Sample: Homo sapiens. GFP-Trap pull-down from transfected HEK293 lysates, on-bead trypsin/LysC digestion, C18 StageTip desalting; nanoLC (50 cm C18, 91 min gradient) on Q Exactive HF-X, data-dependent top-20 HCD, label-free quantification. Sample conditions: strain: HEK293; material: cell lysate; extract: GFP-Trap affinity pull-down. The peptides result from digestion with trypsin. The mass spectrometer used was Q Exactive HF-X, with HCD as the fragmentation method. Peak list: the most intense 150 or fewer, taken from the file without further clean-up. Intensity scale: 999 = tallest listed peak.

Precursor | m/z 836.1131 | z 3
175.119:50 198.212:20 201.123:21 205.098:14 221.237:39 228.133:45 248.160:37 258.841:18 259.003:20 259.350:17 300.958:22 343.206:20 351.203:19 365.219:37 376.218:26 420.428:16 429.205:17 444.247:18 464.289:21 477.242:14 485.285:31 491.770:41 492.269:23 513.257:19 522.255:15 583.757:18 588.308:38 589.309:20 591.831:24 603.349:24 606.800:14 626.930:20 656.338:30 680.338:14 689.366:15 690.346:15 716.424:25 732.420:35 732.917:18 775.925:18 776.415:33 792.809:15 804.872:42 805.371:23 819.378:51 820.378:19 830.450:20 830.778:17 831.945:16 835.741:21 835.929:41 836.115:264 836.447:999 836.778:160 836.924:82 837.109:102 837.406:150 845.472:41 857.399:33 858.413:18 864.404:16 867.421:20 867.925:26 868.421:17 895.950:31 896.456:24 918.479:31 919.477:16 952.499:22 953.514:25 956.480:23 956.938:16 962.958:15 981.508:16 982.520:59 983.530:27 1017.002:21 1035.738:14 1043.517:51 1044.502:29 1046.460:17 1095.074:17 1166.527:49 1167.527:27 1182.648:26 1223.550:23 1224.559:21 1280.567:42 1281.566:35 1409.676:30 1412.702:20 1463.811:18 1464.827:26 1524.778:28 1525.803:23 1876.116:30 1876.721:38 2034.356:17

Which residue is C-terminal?
K, that is, lysine.

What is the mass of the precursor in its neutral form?
That works out to 2505.317 Da: (m/z − 1.00728) × 3.

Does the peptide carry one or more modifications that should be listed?
None.

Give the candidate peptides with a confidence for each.
SVRPTDSNVSPAISIHEIGAVGATK
ID confidence: 0.99
Other contenders: none

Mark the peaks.
836.115 = precursor^3 | 982.520 = y10 | 1043.517 = b10 | 228.133 = int. GAV | 845.472 = y9 | 491.770 = y10^2 | 248.160 = y2 | 732.420 = y15^2 | 857.399 = b8 | 895.950 = b17^2 | 656.338 = b6 | 1524.778 = b15 | 983.530 = y10 13C | 376.218 = y4 | 1182.648 = y12 | 716.424 = y8 | 591.831 = y12^2 | 896.456 = b17^2 13C | 603.349 = y7 | 956.480 = b9 | 492.269 = y10^2 13C | 952.499 = b18^2 | 830.450 = precursor-17^3 | 343.206 = b3 | 513.257 = b10-18^2 | 775.925 = y16^2 | 1463.811 = y15 | 732.917 = y15^2 13C | 830.778 = precursor-17^3 13C | 429.205 = b8^2 | 522.255 = b10^2

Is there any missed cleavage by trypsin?
No missed sites.

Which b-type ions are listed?
b3, b6, b8, b9, b10, b15, b17 and b18.

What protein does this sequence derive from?
Phosphorylase b kinase regulatory subunit alpha, skeletal muscle isoform (PHKA1, P46020), residues 972 to 996.

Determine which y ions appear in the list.
y2, y4, y7, y8, y9, y10, y12, y15 and y16.